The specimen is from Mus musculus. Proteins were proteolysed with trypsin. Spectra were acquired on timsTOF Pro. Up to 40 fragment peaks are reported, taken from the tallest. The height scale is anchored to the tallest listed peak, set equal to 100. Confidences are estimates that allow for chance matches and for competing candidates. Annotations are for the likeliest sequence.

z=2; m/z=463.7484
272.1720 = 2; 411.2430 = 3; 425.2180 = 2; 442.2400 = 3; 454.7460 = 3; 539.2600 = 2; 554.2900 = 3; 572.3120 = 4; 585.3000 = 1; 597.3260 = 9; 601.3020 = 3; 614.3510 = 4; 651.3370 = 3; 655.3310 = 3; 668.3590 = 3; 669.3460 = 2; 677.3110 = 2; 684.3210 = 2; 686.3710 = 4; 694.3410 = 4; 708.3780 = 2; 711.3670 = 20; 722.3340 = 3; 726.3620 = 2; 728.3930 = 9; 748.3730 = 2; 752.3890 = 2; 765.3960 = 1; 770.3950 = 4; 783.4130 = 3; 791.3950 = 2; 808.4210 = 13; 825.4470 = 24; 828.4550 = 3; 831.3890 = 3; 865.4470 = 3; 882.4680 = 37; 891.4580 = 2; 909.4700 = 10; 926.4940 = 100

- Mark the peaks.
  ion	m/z
y2	272.17
y4	614.35
y5	728.39
y6	825.45
b5	655.33
b6	752.39
y3-NH3	411.24
y4-NH3	597.33
y5-NH3	711.37
y6-NH3	808.42
prec-H2O²⁺	454.75
prec	926.49
int. PNWRP	651.34

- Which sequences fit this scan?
  TPNWRPR
Probability: 0.99

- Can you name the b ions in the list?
  b5 and b6.

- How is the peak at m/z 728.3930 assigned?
  m/z 728.3930, ion y5, the last 5 residues (NWRPR), charge 1+.

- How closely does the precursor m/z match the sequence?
  Calculated m/z 463.7514 implies an error of -6.5 ppm.

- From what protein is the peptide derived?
  Solute carrier family 12 member 6 (Slc12a6, Q924N4), residues 669 to 675 (shared; other genes: 5).